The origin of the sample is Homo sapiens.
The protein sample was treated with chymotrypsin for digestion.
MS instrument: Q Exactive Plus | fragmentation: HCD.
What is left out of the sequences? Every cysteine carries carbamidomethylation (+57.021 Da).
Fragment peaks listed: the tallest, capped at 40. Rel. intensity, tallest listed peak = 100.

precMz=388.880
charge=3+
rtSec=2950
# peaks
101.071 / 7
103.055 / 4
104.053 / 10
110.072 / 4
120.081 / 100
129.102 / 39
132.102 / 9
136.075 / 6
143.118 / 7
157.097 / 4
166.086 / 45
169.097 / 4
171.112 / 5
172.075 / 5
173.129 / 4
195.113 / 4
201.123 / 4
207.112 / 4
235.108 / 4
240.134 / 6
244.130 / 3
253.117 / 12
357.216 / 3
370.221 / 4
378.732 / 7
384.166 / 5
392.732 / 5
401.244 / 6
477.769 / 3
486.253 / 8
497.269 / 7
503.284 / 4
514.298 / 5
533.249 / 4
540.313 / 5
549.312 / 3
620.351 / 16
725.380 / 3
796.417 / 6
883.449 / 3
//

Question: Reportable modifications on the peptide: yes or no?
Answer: No, none to report.

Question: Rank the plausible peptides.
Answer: KDLEKAVQSF
Estimated probability: 99%

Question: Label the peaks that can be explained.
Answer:
- F immonium, 120.081
- y1, 166.086
- y2, 253.117
- b4, 486.253
- internal AV-CO, 143.118
- Q immonium, 101.071
- b7++, 392.732
- internal AV, 171.112
- y2-H2O, 235.108
- b3, 357.216
- b2, 244.130

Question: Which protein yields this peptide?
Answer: Mitochondrial transcription rescue factor 1 (MTRES1, Q9P0P8), residues 133 to 142.

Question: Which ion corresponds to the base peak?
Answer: The signal at m/z 120.081 corresponds to F immonium, namely the immonium ion of phenylalanine.

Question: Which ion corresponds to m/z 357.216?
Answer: m/z 357.216, ion b3, the first 3 residues (KDL), charge 1+.